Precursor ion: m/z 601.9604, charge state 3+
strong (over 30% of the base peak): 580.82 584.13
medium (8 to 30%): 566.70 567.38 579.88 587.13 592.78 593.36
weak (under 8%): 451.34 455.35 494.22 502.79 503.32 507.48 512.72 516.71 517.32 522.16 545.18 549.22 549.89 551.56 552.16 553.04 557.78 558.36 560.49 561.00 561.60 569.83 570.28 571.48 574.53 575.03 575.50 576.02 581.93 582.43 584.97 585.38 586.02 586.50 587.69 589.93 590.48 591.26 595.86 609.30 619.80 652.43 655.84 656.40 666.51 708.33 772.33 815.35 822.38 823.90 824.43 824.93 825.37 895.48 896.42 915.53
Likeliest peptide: [+304.2071]-YIAQDHYDTAM[+15.9949]R
Match confidence: probable, 90%
Modified residues: a TMTpro tag on the N-terminus and oxidation on M11
Molecular formula: C72[13C]7H119N19[15N]2O25S
Error: +0.6 ppm
Share of listed intensity explained: 6%
Bond coverage: 5 of 11
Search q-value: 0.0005
Protein: ATP synthase subunit beta (atpD, A0A291QFM2)
Organism: Streptomyces formicae
Assignments:
- 494.22: y4
- 609.30: y5
- 772.33: y6
- 652.43: b3
- 895.48: b5
- 896.42: b5 isotope

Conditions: The sample originates from Streptomyces formicae. Conditions of this sample: material: whole-cell biomass; medium: SFM agar; time: 5 days growth. Protease: trypsin. Fragmentation was carried out by CID, with Orbitrap Eclipse as the instrument. Fragment m/z values are accurate only to about 0.5.